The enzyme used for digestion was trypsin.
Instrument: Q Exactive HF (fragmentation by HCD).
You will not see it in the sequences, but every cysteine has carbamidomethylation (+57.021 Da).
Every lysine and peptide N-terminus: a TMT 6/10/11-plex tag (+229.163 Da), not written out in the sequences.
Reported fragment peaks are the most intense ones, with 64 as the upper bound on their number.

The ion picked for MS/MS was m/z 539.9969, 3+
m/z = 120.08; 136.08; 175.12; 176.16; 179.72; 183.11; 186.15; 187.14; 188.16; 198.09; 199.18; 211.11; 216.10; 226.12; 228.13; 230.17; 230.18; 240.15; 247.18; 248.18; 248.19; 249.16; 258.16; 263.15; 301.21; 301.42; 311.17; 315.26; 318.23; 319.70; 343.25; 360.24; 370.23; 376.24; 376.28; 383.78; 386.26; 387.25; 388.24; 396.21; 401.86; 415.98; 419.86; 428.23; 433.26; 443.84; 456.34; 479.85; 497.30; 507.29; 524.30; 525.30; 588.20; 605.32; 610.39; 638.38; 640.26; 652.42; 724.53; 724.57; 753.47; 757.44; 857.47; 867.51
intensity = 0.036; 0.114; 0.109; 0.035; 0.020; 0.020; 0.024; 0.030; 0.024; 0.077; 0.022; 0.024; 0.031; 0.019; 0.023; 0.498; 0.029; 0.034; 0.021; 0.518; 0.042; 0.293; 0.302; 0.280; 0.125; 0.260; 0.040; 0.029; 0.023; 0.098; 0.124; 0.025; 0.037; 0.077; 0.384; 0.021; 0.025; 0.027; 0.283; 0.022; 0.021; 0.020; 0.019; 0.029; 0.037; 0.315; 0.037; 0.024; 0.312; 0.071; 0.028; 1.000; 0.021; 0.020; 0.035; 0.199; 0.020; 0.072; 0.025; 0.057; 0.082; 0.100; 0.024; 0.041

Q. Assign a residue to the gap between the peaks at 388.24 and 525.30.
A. The spacing of 137.06 matches histidine (H), whose residue mass is 137.06.

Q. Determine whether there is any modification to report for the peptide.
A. No, there is none to report.

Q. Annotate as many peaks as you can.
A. 376.28 y(1) +K | 652.42 y(3) +LY | 753.47 y(4) +T | 867.51 y(5) +N | 301.21 b(1) +A | 388.24 b(2) +S | 525.30 b(3) +H | 263.15 b(3)^2 | 638.38 b(4) +L | 319.70 b(4)^2 | 376.24 b(5)^2 +L | 433.26 b(6)^2 +N | 370.23 b(2)-H2O | 507.29 b(3)-H2O | 360.24 a(2) | 497.30 a(3) | 610.39 a(4) | 198.09 internal NT-H2O | 216.10 internal NT | 228.13 internal LN | 136.08 Y immonium | 230.17 whole tag

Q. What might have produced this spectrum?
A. ASHLLNTLYK
Est. probability: 99%

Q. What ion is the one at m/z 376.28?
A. Identity of m/z 376.28: y(1) - the last residue (K), charge 1+.

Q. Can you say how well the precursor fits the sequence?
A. m/z (calc) = 539.9958; error = +2.0 ppm.

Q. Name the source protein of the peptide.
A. Gamma-tubulin complex component 5 (Tubgcp5, Q8BKN5), residues 433 to 442.